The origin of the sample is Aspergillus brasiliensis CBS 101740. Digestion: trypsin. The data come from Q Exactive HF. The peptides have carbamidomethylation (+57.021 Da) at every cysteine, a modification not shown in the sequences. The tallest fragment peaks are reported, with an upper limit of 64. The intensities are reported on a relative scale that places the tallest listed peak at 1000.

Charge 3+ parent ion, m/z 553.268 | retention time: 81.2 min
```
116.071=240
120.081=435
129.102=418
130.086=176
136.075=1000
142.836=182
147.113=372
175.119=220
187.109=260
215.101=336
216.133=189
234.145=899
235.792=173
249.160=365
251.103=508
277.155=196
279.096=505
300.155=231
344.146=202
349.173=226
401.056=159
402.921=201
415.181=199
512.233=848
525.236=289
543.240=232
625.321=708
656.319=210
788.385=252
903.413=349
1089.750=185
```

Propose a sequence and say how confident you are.
QDVEALVDYIYDSK
How sure: 99%

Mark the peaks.
136.075: immonium Y | 234.145: y_2 | 512.233: y_4 | 625.321: y_5 | 251.103: int(DY-CO) | 279.096: int(DY) | 129.102: y_1-H2O | 147.113: y_1 | 249.160: int(YI-CO) | 903.413: y_7 | 215.101: int(DV) | 525.236: b_5-H2O | 187.109: int(DV-CO) | 788.385: y_6 | 543.240: b_5 | 300.155: int(VEA) | 349.173: y_3 | 656.319: b_6 | 344.146: int(DVE) | 415.181: int(DVEA) | 277.155: int(YI) | 216.133: y_2-H2O | 130.086: y_1-NH3

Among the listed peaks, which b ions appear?
b5 and b6.

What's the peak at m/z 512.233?
m/z 512.233 = y_4; the last 4 residues (YDSK), charge 1+.

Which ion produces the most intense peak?
The ion immonium Y accounts for m/z 136.075: the immonium ion of tyrosine.